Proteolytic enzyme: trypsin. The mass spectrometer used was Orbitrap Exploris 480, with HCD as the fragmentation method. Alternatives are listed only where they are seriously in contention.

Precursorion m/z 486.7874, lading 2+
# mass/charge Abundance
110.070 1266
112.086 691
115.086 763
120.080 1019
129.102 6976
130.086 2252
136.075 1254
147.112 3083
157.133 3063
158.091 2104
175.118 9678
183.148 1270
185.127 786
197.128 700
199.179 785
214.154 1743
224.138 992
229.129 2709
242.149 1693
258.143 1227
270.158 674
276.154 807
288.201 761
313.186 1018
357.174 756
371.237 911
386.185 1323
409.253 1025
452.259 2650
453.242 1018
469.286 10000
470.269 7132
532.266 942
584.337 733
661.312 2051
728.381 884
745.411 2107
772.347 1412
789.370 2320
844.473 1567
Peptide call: KVQDILEK 99%
Modifications: none | Elemental formula: C43H77N11O14 | Theoretical neutral mass: 971.5651 Da | Matched intensity: 25% | Stretches of unproven order: Q3-I5
Ion assignments:
129.10 y1-H2O
147.11 y1
130.09 y1-NH3
745.41 y6
844.47 y7
258.14 y2-H2O
453.24 b4-H2O
728.38 y6-NH3
276.15 y2
584.34 b5